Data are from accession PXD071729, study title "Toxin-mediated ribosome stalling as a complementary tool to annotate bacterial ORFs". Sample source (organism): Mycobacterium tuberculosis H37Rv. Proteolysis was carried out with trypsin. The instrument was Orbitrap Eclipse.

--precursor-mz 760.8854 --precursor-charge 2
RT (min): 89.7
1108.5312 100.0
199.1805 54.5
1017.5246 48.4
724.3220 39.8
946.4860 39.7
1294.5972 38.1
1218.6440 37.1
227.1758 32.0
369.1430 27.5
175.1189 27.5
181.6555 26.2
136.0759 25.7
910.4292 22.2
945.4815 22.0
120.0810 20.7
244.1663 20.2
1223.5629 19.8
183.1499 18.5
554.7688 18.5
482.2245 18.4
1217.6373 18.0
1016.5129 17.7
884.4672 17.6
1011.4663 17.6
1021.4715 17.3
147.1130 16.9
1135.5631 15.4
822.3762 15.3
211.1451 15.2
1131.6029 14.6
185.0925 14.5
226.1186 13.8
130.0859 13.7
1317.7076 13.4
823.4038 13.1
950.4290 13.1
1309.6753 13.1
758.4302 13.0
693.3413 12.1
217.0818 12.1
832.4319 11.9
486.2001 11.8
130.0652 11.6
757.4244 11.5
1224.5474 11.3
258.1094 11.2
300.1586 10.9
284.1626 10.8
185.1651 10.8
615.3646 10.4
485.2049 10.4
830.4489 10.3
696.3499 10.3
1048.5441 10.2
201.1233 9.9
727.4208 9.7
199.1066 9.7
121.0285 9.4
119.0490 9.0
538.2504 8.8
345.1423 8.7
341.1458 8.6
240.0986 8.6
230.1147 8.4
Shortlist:
#1 LLADPTSVADDFTR	0.99
Modified residues: none; Chemical formula: C66H105N17O24; Calculated mass: 1519.7518 Da; Precursor error: +2.9 ppm; Cleavages seen: 8 of 13; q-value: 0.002; Source protein: Riboflavin biosynthesis protein RibBA (ribBA, P9WHF1); Observed mass: 1519.756 Da
Fragment annotation: 120.0810 -> Imm-F | 175.1189 -> y1 | 199.1805 -> a2 | 227.1758 -> b2 | 300.1586 -> internal LAD | 554.7688 -> y10 2+ | 724.3220 -> y6 | 823.4038 -> y7 | 910.4292 -> y8 | 1011.4663 -> y9 | 1108.5312 -> y10 | 1223.5629 -> y11 | 1294.5972 -> y12